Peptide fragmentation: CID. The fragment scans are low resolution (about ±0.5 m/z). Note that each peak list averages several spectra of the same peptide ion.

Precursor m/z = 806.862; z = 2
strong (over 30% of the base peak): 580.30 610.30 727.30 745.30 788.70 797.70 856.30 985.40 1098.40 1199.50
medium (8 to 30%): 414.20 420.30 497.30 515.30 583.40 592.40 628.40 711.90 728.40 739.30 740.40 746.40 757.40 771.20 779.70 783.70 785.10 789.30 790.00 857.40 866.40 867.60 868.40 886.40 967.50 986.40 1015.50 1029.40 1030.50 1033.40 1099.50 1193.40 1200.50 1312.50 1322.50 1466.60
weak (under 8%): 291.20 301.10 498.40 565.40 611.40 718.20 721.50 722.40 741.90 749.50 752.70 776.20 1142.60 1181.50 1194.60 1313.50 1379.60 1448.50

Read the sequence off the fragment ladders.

Precursor at m/z 806.862 and 2+, hence neutral mass 1611.709 Da.

Stepping through the y ions from the C-terminus, beginning from water plus a proton (19.018):
y(n) 291.20: +272.18 = a gap that this step does not resolve
y(n) 420.30: +129.10 = E
y(n) 580.30: +160.00 = tentatively C + G, order unknown
y(n) 727.30: +147.00 = F
y(n) 856.30: +129.00 = E
y(n) 985.40: +129.10 = E
y(n) 1098.40: +113.00 = L/I
y(n) 1199.50: +101.10 = T
y(n) 1312.50: +113.00 = L/I
From the final y ion to the whole peptide (MH+): 300.22 = tentatively H + Y, or N + W, order unknown

Starting from a proton (1.007), the b series reads from the N-terminus:
b(n) 301.10: +300.09 = tentatively H + Y, or N + W, order unknown
b(n) 414.20: +113.10 = L/I
b(n) 515.30: +101.10 = T
b(n) 628.40: +113.10 = L/I
b(n) 757.40: +129.00 = E
b(n) 886.40: +129.00 = E
b(n) 1033.40: +147.00 = F
b(n) 1193.40: +160.00 = tentatively C + G, order unknown
b(n) 1322.50: +129.10 = E
b(n) 1379.60: +57.10 = G
b(n) 1466.60: +87.00 = S
Taking water and the last b ion from MH+ leaves 128.11 = K/Q

These steps get as far as {300.09}LTLEEF{160.00}EGS(K/Q), leaving the gaps open. Any L could be I.

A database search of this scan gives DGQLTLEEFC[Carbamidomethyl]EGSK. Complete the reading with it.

- DGQ: calculated 300.107, observed 300.09
- C[Carbamidomethyl]: calculated 160.031, observed 160.00
Calculated mass 1611.709 Da; observed 1611.709 Da.

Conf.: 0.99
Matched peaks:
291.20: y3 +GSK
420.30: y4 +E
580.30: y5 +C[Carbamidomethyl]
727.30: y6 +F
856.30: y7 +E
985.40: y8 +E
1098.40: y9 +L
1199.50: y10 +T
1312.50: y11 +L
749.50: y13^2+ +GQ
301.10: b3 +DGQ
414.20: b4 +L
515.30: b5 +T
628.40: b6 +L
757.40: b7 +E
886.40: b8 +E
1033.40: b9 +F
1193.40: b10 +C[Carbamidomethyl]
1322.50: b11 +E
1379.60: b12 +G
1466.60: b13 +S
1181.50: y10-H2O
497.30: b5-H2O
610.30: b6-H2O
739.30: b7-H2O
868.40: b8-H2O
1015.50: b9-H2O
1448.50: b13-H2O
740.40: b7-NH3 or y13-H2O^2+
797.70: precursor-H2O^2+
728.40: y6 13C
857.40: y7 13C
986.40: y8 13C
1099.50: y9 13C
1194.60: b10 13C
1200.50: y10 13C
1313.50: y11 13C